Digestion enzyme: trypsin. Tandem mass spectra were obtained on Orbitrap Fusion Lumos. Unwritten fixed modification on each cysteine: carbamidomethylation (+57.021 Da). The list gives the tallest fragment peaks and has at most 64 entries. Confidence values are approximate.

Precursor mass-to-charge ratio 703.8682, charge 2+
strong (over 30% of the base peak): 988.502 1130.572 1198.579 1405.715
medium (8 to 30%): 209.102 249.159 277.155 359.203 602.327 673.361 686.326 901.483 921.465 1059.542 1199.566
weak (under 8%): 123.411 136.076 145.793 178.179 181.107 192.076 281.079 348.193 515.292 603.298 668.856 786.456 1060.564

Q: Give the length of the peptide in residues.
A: It has 14 residues.

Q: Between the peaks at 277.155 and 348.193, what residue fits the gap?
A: Gap 71.038: alanine (A), residue mass 71.037.

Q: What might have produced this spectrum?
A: IYAASDLASGVPSR, confident, 99%

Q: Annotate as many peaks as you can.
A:
1130.57  y12
988.50  y10
673.36  y7
1059.54  y11
249.16  a2
359.20  y3
602.33  y6
277.16  b2
901.48  y9
515.29  y5
348.19  b3
786.46  y8
136.08  imm(Y)

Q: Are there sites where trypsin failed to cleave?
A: Count: 0.

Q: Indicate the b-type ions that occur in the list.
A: b2 and b3.

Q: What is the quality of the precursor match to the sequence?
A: Calculation gives m/z 703.8673, hence an error of +1.2 ppm.